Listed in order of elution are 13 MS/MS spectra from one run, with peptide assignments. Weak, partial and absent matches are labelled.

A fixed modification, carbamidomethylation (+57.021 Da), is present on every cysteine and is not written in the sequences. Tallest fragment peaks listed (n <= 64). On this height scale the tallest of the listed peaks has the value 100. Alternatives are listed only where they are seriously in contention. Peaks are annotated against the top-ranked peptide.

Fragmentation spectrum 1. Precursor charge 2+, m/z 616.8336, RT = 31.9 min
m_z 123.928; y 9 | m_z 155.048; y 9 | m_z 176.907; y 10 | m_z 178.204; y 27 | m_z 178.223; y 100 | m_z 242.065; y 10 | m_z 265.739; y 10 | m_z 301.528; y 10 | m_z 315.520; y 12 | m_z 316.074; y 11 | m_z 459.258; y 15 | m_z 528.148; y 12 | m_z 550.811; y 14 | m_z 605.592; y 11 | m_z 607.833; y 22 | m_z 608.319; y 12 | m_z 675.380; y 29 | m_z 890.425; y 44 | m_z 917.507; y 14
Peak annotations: 675.38 (y6); 917.51 (y7); 459.26 (y7^2+); 607.83 (p-18^2+); 608.32 (p-17^2+)
Candidates, best first:
* ESVK[GG]GSLDRK (prob. 0.60)
* something unlisted (prob. 0.40)

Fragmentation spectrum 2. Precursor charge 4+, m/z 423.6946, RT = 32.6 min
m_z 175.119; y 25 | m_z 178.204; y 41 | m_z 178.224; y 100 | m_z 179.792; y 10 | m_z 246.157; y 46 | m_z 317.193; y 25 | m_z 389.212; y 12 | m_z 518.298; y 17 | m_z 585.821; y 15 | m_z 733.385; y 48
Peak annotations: 175.12 (y1); 246.16 (y2); 317.19 (y3)
Candidates, best first:
* AGEK[GG]HCFTSNEAAR (prob. 0.60)
* something unlisted (prob. 0.40)

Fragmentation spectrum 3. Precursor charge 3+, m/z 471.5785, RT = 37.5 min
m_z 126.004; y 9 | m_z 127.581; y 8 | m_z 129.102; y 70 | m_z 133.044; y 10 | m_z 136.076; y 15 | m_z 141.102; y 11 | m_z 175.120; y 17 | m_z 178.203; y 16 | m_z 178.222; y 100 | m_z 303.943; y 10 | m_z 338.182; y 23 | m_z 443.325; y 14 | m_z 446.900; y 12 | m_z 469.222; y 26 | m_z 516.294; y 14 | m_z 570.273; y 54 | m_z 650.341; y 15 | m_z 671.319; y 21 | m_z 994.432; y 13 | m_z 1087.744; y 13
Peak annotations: 175.12 (y1); 338.18 (y2); 469.22 (y3); 570.27 (y4); 671.32 (y5); 136.08 (Imm-Y)
Candidates, best first:
* KLEK[GG]ETTMYR (prob. 0.95)
Explained intensity: 33%
Cleavages seen: 5 of 9
From protein: Alpha-taxilin (TXLNA, P40222)
Residues: 424-433
Protein's organism: Homo sapiens

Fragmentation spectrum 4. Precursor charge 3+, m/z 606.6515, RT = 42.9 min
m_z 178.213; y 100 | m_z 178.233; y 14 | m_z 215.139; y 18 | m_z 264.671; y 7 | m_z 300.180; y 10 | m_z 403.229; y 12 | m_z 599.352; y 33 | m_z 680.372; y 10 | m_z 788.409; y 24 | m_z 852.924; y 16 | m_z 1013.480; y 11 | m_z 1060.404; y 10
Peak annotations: 403.23 (y4); 599.35 (y6); 300.18 (y6^2+); 680.37 (y12^2+); 788.41 (y14^2+); 852.92 (y15^2+); 215.14 (a2)
Candidates, best first:
* IESEK[GG]GKDAFPVAGQK (prob. 0.55)
* IESEKGK[GG]DAFPVAGQK (prob. 0.35)
The peaks do not settle the modification site.
From protein: UV excision repair protein RAD23 homolog B (RAD23B, P54727)
Residues: 30-45
Protein's organism: Homo sapiens

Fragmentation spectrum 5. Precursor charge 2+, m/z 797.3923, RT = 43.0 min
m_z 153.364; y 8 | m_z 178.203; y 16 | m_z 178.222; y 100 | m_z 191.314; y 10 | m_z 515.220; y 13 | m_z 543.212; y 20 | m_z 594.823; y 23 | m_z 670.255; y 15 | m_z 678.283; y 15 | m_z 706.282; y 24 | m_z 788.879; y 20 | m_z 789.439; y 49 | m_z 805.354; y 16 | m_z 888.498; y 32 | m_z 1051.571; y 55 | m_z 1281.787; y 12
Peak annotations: 789.44 (y5); 888.50 (y6); 1051.57 (y7); 594.82 (y8^2+); 543.21 (b6); 706.28 (b7); 805.35 (b8); 515.22 (a6); 678.28 (a7); 788.88 (p-17^2+)
Candidates, best first:
* SSSSGHYVSWVK[GG]R (prob. 0.90)
Explained intensity: 62%
Cleavages seen: 4 of 12
From protein: Ubiquitin carboxyl-terminal hydrolase 14 (USP14, P54578)
Residues: 430-442
Protein's organism: Homo sapiens

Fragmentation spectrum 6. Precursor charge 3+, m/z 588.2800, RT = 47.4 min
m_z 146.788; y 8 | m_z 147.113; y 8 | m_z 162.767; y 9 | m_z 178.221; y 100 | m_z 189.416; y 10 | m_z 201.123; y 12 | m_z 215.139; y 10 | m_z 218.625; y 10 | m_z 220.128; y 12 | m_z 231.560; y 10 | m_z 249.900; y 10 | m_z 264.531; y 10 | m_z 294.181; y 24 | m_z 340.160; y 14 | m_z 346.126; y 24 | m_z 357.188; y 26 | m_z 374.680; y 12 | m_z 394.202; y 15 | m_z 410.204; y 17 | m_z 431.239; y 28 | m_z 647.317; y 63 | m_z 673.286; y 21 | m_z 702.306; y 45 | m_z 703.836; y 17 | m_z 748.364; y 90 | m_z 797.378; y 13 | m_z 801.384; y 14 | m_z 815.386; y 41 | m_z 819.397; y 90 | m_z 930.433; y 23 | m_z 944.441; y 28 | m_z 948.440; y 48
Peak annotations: 147.11 (y1); 294.18 (y2); 431.24 (y3); 647.32 (y5); 748.36 (y6); 374.68 (y6^2+); 819.40 (y7); 410.20 (y7^2+); 948.44 (y8); 703.84 (y12^2+); 357.19 (b2); 702.31 (b5); 815.39 (b6); 944.44 (b7); 801.38 (y7-18); 930.43 (y8-18); 340.16 (b2-17); 797.38 (b6-18); 346.13 (internal TED)
Candidates, best first:
* NK[GG]TEDLEATSEHFK (prob. 0.99)
Explained intensity: 72%
Cleavages seen: 9 of 13
From protein: Vesicle-associated membrane protein 8 (VAMP8, Q9BV40)
Residues: 46-59
Protein's organism: Homo sapiens

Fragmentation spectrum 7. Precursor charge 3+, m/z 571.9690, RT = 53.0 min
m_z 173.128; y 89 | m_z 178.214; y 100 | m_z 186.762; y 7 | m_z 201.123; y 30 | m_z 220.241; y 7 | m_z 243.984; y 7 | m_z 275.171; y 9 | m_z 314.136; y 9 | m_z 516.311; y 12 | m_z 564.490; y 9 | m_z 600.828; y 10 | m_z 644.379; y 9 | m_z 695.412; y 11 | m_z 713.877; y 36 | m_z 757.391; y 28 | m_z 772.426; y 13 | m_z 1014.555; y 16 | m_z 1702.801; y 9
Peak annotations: 275.17 (y2); 516.31 (y4); 644.38 (y5); 772.43 (y6); 1014.56 (y7); 600.83 (y8^2+); 713.88 (y10^2+); 757.39 (y11^2+); 201.12 (b2); 173.13 (a2); 314.14 (internal SPE)
Candidates, best first:
* SISPEWK[GG]QQLQQK (prob. 0.99)
Explained intensity: 64%
Cleavages seen: 8 of 12
From protein: Unconventional myosin-Ic (MYO1C, O00159)
Residues: 862-874
Protein's organism: Homo sapiens

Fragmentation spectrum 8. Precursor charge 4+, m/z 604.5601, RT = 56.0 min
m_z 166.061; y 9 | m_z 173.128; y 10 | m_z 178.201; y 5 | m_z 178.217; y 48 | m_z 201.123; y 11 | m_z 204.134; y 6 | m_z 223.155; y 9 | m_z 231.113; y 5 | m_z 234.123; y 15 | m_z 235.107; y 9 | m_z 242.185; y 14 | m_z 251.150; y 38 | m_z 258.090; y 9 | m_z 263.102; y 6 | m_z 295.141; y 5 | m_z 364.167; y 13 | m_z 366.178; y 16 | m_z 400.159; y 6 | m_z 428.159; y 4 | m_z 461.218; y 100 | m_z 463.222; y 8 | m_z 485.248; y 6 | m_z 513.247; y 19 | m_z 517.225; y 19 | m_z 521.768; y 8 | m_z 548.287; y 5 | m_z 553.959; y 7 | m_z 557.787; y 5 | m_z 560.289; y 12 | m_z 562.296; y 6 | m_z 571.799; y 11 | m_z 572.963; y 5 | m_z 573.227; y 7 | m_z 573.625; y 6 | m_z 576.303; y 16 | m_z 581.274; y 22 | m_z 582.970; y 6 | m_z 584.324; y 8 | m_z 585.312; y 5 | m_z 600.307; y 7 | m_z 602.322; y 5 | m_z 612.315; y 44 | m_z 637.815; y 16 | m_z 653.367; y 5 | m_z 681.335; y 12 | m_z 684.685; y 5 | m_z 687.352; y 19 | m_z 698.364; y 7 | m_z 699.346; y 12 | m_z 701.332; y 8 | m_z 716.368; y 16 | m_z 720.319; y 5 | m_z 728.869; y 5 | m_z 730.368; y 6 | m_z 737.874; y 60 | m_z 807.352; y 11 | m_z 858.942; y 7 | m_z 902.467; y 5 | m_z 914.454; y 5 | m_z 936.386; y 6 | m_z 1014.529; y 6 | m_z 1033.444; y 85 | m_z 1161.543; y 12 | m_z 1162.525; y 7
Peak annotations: 204.13 (y2); 364.17 (y3); 461.22 (y4); 231.11 (y4^2+); 560.29 (y5); 720.32 (y6); 807.35 (y7); 936.39 (y8); 1033.44 (y9); 517.23 (y9^2+); 1161.54 (y10); 581.27 (y10^2+); 637.82 (y11^2+); 687.35 (y12^2+); 737.87 (y13^2+); 858.94 (y14^2+); 572.96 (y14^3+); 902.47 (y15^2+); 251.15 (b2); 366.18 (b3); 513.25 (b4); 612.32 (b5); 699.35 (b6); 521.77 (b8^2+); 684.69 (b17^3+); 728.87 (y13-18^2+); 681.34 (b6-18); 562.30 (b9-18^2+); 223.16 (a2); 485.25 (a4); 584.32 (a5); 600.31 (p-17^4+); 173.13 (internal TV-28); 201.12 (internal TV); 235.11 (internal DF-28); 242.19 (internal IK); 258.09 (internal PC); 263.10 (internal DF); 400.16 (internal HDF)
Candidates, best first:
* LHDFVSK[GG]TVIKPESCVPCGK (prob. 0.99)
Explained intensity: 75%
Cleavages seen: 17 of 19
From protein: Rac GTPase-activating protein 1 (RACGAP1, Q9H0H5)
Residues: 286-305
Protein's organism: Homo sapiens

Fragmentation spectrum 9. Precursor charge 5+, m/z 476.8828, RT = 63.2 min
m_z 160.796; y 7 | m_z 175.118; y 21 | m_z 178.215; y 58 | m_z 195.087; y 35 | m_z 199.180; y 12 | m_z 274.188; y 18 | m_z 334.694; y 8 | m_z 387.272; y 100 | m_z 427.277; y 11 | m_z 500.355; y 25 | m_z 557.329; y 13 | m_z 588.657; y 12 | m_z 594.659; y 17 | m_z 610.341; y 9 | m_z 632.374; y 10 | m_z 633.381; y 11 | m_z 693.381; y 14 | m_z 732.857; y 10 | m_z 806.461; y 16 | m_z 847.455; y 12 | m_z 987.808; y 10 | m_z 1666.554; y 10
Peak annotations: 175.12 (y1); 274.19 (y2); 387.27 (y3); 500.36 (y4); 195.09 (b2); 557.33 (b9^2+); 594.66 (b15^3+); 632.37 (b11-18^2+)
Candidates, best first:
* GHTVLK[GG]IHLPAKEENVILVR (prob. 0.85)
* GHTVLKIHLPAK[GG]EENVILVR (prob. 0.05)
The peaks do not settle the modification site.
Explained intensity: 54%
Cleavages seen: 7 of 19
From protein: Helicase ARIP4 (RAD54L2, Q9Y4B4)
Residues: 563-582
Protein's organism: Homo sapiens

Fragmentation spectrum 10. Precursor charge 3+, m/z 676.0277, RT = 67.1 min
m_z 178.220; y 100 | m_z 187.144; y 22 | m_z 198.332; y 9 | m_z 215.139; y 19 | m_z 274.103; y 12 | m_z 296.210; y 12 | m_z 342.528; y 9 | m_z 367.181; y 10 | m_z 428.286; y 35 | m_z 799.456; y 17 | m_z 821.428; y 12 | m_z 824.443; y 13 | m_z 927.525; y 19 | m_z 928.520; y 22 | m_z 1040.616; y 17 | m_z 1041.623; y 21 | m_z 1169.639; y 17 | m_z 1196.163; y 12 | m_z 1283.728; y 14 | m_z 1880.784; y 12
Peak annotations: 428.29 (y4); 799.46 (y6); 927.53 (y7); 1040.62 (y8); 1169.64 (y9); 215.14 (b2); 187.14 (a2); 274.10 (internal TGD); 1041.62 (y8 M+1)
Candidates, best first:
* LTGDVEELEIQEK[GG]PALK (prob. 0.90)
Explained intensity: 44%
Cleavages seen: 6 of 16
From protein: Cleavage and polyadenylation specificity factor subunit 3 (CPSF3, Q9UKF6)
Residues: 533-549
Protein's organism: Homo sapiens

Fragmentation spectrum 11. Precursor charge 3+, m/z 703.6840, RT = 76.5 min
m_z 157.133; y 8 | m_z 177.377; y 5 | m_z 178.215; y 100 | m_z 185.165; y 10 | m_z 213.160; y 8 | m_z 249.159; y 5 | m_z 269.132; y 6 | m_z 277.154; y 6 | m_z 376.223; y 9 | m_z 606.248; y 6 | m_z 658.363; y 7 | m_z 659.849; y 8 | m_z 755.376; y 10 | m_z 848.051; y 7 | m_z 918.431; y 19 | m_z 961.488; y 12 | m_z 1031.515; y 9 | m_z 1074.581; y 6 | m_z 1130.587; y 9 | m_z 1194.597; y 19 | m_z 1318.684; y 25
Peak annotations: 606.25 (y5); 961.49 (y7); 1074.58 (y8); 1318.68 (y10); 659.85 (y10^2+); 157.13 (a2)
Candidates, best first:
* IAEESNFPFIK[GG]ICSPDK (prob. 0.85)
* IAEESNFPFIKICSPDK[GG] (prob. 0.05)
The peaks do not settle the modification site.
Explained intensity: 22%
Cleavages seen: 4 of 16
From protein: Vesicle-fusing ATPase (NSF, P46459)
Residues: 556-572
Protein's organism: Homo sapiens

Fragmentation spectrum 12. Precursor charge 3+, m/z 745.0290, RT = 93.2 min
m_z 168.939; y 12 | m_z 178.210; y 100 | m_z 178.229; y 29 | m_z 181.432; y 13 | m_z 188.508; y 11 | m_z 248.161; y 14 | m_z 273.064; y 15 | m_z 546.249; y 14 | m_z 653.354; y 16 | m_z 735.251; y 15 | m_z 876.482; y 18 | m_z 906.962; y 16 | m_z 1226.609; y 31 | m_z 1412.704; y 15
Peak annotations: 248.16 (y2); 653.35 (y5); 1226.61 (y9); 1412.70 (y11); 906.96 (y15^2+)
Candidates, best first:
* ASDFSLEASVAEMK[GG]EYITK (prob. 0.90)
Explained intensity: 29%
Cleavages seen: 5 of 18
From protein: Kinetochore-associated protein DSN1 homolog (DSN1, Q9H410)
Residues: 199-217
Protein's organism: Homo sapiens

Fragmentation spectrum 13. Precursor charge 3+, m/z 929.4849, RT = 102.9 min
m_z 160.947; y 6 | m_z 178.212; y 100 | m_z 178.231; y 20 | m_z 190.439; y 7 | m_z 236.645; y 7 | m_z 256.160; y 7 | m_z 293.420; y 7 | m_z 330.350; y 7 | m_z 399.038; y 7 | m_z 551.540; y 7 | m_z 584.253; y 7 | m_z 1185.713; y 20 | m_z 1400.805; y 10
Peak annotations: 1185.71 (y9); 1400.81 (y11)
Candidates, best first:
* GDVPILTTEDDMVSQPAK[GG]ILNFLR (prob. 0.60)
* something unlisted (prob. 0.40)

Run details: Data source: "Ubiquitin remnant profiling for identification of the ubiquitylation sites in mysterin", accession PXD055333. Species sampled: Homo sapiens. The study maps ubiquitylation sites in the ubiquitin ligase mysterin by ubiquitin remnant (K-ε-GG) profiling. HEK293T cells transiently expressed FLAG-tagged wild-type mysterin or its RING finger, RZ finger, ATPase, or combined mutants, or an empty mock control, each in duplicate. Enzymatic digestion was performed using trypsin. Fragmentation by HCD; spectra measured on Orbitrap Fusion Lumos.